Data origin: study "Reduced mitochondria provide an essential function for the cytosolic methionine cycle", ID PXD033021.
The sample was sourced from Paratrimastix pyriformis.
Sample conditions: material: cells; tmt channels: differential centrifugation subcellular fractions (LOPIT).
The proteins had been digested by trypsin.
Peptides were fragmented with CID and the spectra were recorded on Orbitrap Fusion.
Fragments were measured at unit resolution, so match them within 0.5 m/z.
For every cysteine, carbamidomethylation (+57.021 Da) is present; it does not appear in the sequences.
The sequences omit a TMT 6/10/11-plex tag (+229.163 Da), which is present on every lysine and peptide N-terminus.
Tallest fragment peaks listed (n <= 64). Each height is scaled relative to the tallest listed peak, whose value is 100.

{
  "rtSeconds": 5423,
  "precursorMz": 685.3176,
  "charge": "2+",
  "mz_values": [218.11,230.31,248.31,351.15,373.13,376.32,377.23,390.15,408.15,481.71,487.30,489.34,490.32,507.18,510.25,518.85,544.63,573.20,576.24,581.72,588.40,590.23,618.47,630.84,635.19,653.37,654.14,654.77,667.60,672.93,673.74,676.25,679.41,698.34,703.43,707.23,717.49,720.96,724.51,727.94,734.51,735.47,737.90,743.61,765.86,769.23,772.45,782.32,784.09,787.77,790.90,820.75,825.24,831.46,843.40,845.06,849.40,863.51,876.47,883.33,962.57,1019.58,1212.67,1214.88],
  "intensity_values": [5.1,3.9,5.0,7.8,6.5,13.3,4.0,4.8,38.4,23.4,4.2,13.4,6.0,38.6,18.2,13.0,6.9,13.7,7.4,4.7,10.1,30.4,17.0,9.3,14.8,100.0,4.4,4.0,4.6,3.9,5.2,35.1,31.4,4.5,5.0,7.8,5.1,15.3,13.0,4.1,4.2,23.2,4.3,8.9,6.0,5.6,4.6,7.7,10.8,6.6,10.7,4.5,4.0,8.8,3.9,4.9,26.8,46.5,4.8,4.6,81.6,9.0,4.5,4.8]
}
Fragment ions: 962.57 = b7, 863.51 = b6, 507.18 = y5, 408.15 = y4, 676.25 = precursor-H2O^2, 735.47 = b5, 635.19 = y6, 588.40 = b4, 1019.58 = b8, 351.15 = y3, 782.32 = y7, 717.49 = b5-H2O, 390.15 = y4-H2O, 883.33 = y8, 487.30 = b3
Candidate peptides:
- GEATFQVGCGD - 0.99
Elemental formula: C54[13C]4H89N14[15N]O21S; Calculated mass: 1368.6183 Da; Share of listed intensity explained: 38%; Protein: Nucleolar protein 56 (PAPYR_10545, A0ABQ8UBD6); Precursor neutral mass: 1368.621 Da; Residues the ladder does not order: G1-A3, C9-D11